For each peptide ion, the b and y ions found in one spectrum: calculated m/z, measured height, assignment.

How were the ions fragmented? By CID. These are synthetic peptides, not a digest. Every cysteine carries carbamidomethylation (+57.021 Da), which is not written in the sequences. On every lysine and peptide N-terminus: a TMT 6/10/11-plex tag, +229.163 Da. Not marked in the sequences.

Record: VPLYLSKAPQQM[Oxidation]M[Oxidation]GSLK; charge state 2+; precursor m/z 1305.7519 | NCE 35
```
702.4388 : 12.5 b4
815.5228 : 12.5 b5
898.4941 : 6.2 y12++
902.5549 : 12.5 b6
927.4841 : 6.2 y6
1061.5757 : 12.5 b15++
1118.1177 : 12.5 b16++
1141.6362 : 100.0 y16++
1259.8127 : 56.2 b7
1280.6541 : 50.0 y9
1330.8499 : 93.8 b8
1351.6912 : 18.8 y10
1555.9612 : 6.2 b10
1684.0198 : 12.5 b11
1795.9811 : 12.5 y12
1909.0651 : 6.2 y13
```

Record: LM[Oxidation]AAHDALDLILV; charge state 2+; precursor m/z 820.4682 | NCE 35
```
442.7285 : 1.0 b6++
478.2471 : 3.0 b7++
534.7891 : 5.0 b8++
592.3026 : 36.0 b9++
632.3639 : 1.0 b4
649.3447 : 100.0 y12++
705.3867 : 63.0 b11++
761.9286 : 45.0 b12++
769.4228 : 1.0 b5
884.4498 : 1.0 b6
955.4869 : 1.0 b7
1068.5709 : 2.0 b8
1183.5979 : 2.0 b9
1296.6819 : 1.0 b10
```

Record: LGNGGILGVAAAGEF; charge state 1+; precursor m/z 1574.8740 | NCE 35
```
514.3187 : 7.0 b3
571.3401 : 11.0 b4
628.3616 : 32.0 b5
721.3515 : 1.0 y8
741.4457 : 57.0 b6
834.4356 : 1.0 y9
854.5297 : 68.0 b7
911.5512 : 81.0 b8
1004.5411 : 3.0 y11
1010.6196 : 100.0 b9
1081.6567 : 95.0 b10
1152.6938 : 87.0 b11
1223.7310 : 78.0 b12
1232.6270 : 3.0 y14
1280.7524 : 22.0 b13
1409.7950 : 74.0 b14
```

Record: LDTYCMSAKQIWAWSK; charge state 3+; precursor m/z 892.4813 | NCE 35
```
343.2543 : 7.0 b1
376.2757 : 21.0 y1
458.2812 : 26.0 b2
463.3078 : 18.0 y2
559.3289 : 5.0 b3
649.3871 : 29.0 y3
720.4242 : 28.0 y4
722.3922 : 7.0 b4
752.9557 : 11.0 y8++
764.8989 : 39.0 b9++
788.4742 : 8.0 y9++
828.9281 : 100.0 b10++
831.9902 : 14.0 y10++
882.4229 : 2.0 b5
885.4702 : 1.0 b11++
897.5105 : 1.0 y11++
906.5035 : 34.0 y5
977.5258 : 13.0 y12++
978.5098 : 32.0 b12++
1013.4634 : 30.0 b6
1019.5876 : 14.0 y6
1059.0575 : 9.0 y13++
1100.4954 : 9.0 b7
1107.0680 : 7.0 b14++
1109.5813 : 48.0 y14++
1147.6461 : 10.0 y7
1150.5840 : 9.0 b15++
1167.0947 : 23.0 y15++
1171.5325 : 5.0 b8
1656.8490 : 1.0 b10
```

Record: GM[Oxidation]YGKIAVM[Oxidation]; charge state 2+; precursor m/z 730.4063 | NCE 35
```
265.1216 : 1.0 y2
287.1917 : 2.0 b1
434.2271 : 2.0 b2
506.2885 : 8.0 b5++
562.8306 : 19.0 b6++
597.2904 : 3.0 b3
598.3491 : 35.0 b7++
647.8833 : 100.0 b8++
654.3119 : 4.0 b4
806.5007 : 2.0 y5
863.5222 : 4.0 y6
1011.5698 : 2.0 b5
1026.5856 : 2.0 y7
1124.6538 : 4.0 b6
1173.6210 : 1.0 y8
1195.6909 : 2.0 b7
1294.7594 : 2.0 b8
```

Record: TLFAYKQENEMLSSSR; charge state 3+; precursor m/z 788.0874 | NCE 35
```
331.2179 : 13.5 b1
349.1830 : 5.4 y3
436.2150 : 8.1 y4
444.3019 : 18.9 b2
549.2991 : 8.1 y5
590.7668 : 2.7 y10++
591.3704 : 45.9 b3
591.8680 : 24.3 b6++
655.8973 : 59.5 b7++
662.4075 : 24.3 b4
680.3396 : 35.1 y6
720.4186 : 51.4 b8++
769.3958 : 59.5 y11++
777.4401 : 13.5 b9++
809.3822 : 13.5 y7
825.4708 : 13.5 b5
841.9614 : 100.0 b10++
850.9274 : 32.4 y12++
886.4459 : 29.7 y13++
907.4816 : 62.2 b11++
923.4251 : 32.4 y8
959.9802 : 51.4 y14++
964.0236 : 40.6 b12++
1007.5396 : 24.3 b13++
1016.5222 : 48.7 y15++
1051.0557 : 5.4 b14++
1052.4677 : 16.2 y9
1094.5717 : 70.3 b15++
1180.5262 : 13.5 y10
1182.7288 : 5.4 b6
```